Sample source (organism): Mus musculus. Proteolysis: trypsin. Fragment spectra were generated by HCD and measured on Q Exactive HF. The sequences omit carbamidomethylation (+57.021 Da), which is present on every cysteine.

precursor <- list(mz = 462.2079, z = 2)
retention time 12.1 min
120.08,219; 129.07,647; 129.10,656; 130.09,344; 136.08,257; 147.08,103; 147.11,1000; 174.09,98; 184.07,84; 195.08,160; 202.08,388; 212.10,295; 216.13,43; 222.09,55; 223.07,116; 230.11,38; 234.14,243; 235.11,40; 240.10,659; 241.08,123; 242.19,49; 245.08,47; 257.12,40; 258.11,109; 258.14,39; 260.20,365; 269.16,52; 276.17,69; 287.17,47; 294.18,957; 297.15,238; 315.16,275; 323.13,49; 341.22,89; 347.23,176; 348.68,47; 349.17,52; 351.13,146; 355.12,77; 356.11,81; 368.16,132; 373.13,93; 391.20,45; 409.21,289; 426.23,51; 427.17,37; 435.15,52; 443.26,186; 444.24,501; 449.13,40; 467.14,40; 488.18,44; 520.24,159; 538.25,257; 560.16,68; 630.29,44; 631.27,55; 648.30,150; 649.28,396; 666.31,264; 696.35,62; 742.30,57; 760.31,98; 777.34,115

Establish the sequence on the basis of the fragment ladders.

Precursor record: m/z 462.2079 | charge 2+ | neutral mass 922.401 Da.

y series, read from the C-terminus, starting from water plus a proton (19.018):
y1 147.11: +128.09 = K
y2 294.18: +147.07 = F
y3 409.21: +115.03 = D
y4 538.25: +129.04 = E
y5 666.31: +128.06 = Q
What remains between the final y ion and the whole peptide (MH+)? 257.10 = perhaps A + W, or C(+57.02) + P, or E + Q (order unknown)

These steps get as far as [257.10]QEDFK, leaving the gaps open.

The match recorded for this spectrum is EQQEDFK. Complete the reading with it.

257.10 Da is EQ, whose residues add up to 257.101.
Calculated mass 922.403 Da; observed 922.401 Da.

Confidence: 0.99
Assigned peaks: imm(F) at 120.08, y1-H2O at 129.10, y1-NH3 at 130.09, y1 at 147.11, a2 at 230.11, b2-H2O at 240.10, b2-NH3 at 241.08, int(ED) at 245.08, int(QQ) at 257.12, b2 at 258.11, y2-H2O at 276.17, y2 at 294.18, int(QED-H2O) at 355.12, b3-H2O at 368.16, int(QED) at 373.13, y3-H2O at 391.20, y3 at 409.21, y4-H2O at 520.24, y4 at 538.25, y5-H2O at 648.30, y5-NH3 at 649.28, y5 at 666.31, y6-NH3 at 777.34